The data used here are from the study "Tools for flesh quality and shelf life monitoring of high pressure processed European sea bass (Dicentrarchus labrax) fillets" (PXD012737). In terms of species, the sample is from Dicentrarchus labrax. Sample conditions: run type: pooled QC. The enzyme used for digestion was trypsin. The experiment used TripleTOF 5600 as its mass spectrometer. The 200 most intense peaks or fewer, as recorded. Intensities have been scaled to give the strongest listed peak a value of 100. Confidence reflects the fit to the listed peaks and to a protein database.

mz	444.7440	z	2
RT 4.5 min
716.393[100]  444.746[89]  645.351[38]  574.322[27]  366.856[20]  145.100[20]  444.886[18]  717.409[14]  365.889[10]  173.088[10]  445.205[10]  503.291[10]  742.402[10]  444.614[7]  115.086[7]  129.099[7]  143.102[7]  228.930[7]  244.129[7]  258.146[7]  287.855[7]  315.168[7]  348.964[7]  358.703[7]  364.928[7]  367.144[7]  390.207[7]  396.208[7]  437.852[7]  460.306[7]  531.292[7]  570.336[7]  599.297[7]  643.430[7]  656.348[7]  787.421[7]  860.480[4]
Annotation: y7+ at 716.393, precursor++ at 444.746, y6+ at 645.351, y5+ at 574.322, a2+ at 145.100, y4+ at 503.291, b3+ at 244.129, y2-H2O+ at 258.146, b4+ at 315.168, y7++ at 358.703, y8+ at 787.421
Putative peptide: TAAAALNEK
ID confidence: firm, 99%
Modifications: none; Theoretical neutral mass: 887.4712 Da; Mass error: +2.5 ppm; Matched intensity: 59%; Taxon: Dicentrarchus labrax; Neutral mass: 887.473 Da